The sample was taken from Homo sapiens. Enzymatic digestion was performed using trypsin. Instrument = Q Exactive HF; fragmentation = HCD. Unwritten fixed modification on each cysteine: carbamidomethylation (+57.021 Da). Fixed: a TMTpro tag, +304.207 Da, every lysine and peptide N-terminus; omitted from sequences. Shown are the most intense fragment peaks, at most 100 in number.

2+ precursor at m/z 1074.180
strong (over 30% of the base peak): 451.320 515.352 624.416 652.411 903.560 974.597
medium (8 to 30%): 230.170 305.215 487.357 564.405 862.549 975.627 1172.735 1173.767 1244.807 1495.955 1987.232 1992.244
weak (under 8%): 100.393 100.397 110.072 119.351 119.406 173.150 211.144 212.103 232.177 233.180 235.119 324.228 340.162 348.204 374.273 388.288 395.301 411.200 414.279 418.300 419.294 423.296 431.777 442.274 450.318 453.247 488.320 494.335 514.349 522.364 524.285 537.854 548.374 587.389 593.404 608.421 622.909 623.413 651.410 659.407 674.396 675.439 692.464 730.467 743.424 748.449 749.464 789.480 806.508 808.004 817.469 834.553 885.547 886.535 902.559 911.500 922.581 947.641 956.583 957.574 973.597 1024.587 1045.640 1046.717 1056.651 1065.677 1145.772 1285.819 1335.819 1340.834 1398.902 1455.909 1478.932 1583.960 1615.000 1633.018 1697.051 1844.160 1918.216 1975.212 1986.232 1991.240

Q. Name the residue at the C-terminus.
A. Lysine, symbol K.

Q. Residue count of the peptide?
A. 14 amino acid residues.

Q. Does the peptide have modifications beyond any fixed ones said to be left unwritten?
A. None.

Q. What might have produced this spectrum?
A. PLHPLLVVAPNQLK, 0.99

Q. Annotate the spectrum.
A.
H immonium: 110.072
internal-PL: 211.144
internal-PN: 212.103
internal-HP: 235.119
tag ion: 305.215
internal-PLL: 324.228
internal-PNQ: 340.162
internal-LHP: 348.204
a1: 374.273
internal-APNQ: 411.200
internal-PLLV: 423.296
y1: 451.320
internal-PNQL: 453.247
a2: 487.357
b2: 515.352
internal-PLLVV: 522.364
b7^2: 537.854
y2: 564.405
b8^2: 587.389
internal-PLLVVA: 593.404
b9^2: 622.909
a3: 624.416
b3: 652.411
y3-NH3: 675.439
y3: 692.464
b4: 749.464
y4-NH3: 789.480
y4: 806.508
a5: 834.553
b5: 862.549
y5-NH3: 886.535
y5: 903.560
a6: 947.641
y6-NH3: 957.574
y6: 974.597
b6: 975.627
parent-NH3^2: 1065.677
a8: 1145.772
y8: 1172.735
b8: 1173.767
b9: 1244.807
y9: 1285.819
y10: 1398.902
b11: 1455.909
y11-NH3: 1478.932
y11: 1495.955
b12: 1583.960
y12: 1633.018
b13: 1697.051

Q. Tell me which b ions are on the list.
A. b2, b3, b4, b5, b6, b7, b8, b9, b11, b12 and b13.

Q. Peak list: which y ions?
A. y1, y2, y3, y4, y5, y6, y8, y9, y10, y11 and y12.

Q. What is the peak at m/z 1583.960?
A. For m/z 1583.960, the assignment is b12: the first 12 residues (PLHPLLVVAPNQ), charge 1+.